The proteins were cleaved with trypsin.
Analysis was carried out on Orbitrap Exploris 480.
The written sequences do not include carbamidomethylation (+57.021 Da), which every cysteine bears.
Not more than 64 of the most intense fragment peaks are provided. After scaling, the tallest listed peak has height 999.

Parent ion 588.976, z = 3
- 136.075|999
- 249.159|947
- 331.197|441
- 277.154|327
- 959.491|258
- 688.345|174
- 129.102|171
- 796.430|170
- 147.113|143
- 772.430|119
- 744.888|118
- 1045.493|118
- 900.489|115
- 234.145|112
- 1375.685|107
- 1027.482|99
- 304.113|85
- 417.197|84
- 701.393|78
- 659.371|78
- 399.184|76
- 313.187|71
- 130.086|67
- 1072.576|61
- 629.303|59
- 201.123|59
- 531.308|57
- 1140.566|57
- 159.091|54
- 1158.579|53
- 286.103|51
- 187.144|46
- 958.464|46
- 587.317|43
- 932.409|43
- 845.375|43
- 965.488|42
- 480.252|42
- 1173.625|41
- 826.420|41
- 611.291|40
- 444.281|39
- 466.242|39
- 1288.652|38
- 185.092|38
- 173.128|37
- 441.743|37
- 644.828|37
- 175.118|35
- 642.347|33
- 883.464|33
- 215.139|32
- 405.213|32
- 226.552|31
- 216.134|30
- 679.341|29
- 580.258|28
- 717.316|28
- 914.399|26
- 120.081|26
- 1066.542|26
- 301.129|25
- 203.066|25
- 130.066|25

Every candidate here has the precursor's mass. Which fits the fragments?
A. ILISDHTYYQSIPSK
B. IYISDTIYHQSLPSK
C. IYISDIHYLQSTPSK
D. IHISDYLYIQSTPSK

IYISDTIYHQSLPSK, choice B.

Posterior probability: 0.99
Identified fragments:
136.08  immonium Y
249.16  a2
331.20  y3
277.15  b2
959.49  y8
688.35  y12^2+
129.10  y1-H2O
796.43  y7
147.11  y1
744.89  y13^2+
234.15  y2
1375.69  y12
304.11  int SDT
417.20  int ISDT
659.37  y6
313.19  y3-H2O
130.09  y1-NH3
1072.58  y9
201.12  int IS
531.31  y5
286.10  int SDT-H2O
187.14  int TI-CO
587.32  y10^2+
480.25  y8^2+
1173.63  y10
826.42  y14^2+
444.28  y4
466.24  int HQSL
1288.65  y11
185.09  int PS
173.13  int IS-CO
644.83  y11^2+
642.35  y6-NH3
215.14  int TI
216.13  y2-H2O
679.34  y12-H2O^2+
301.13  int YH
203.07  int SD
Probable second peptide in the scan: YLQALGLENR (2+, m/z 588.82): y1 175.12, b3 405.21, y6 701.39, y7 772.43, y8 900.49